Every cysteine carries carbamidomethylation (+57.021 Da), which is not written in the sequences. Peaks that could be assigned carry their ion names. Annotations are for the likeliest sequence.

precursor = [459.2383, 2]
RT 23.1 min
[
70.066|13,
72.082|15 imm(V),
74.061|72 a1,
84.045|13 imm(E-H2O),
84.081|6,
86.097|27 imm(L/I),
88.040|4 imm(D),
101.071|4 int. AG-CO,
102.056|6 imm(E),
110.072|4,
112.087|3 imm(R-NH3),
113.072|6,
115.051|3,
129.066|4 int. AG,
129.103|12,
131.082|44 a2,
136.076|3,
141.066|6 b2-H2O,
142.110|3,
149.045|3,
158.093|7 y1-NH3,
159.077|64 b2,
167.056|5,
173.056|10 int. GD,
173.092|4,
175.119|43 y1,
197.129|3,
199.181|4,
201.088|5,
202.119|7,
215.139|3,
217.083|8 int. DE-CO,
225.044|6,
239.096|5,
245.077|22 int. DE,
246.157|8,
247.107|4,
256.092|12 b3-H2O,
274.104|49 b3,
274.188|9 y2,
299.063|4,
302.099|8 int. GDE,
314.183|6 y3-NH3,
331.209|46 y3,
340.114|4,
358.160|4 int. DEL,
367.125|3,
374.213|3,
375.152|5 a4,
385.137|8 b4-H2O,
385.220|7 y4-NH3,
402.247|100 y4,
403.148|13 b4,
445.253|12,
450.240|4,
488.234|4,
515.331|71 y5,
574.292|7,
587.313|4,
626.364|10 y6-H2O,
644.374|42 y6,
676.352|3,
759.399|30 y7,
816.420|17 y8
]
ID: TGDELAGVR [0.99]
Precursor mass error: +0.7 ppm | Bond coverage: 8 of 8 | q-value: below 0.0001 | Protein: Chaperonin GroEL 1 (groEL1, Q0RRL9) | Location: 431-439 | Species: Frankia alni

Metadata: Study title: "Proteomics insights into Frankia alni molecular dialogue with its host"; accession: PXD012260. The sample is from Frankia alni ACN14a. Sample conditions: strain: ACN14a. The protease here was trypsin. The experiment used Q Exactive as its mass spectrometer.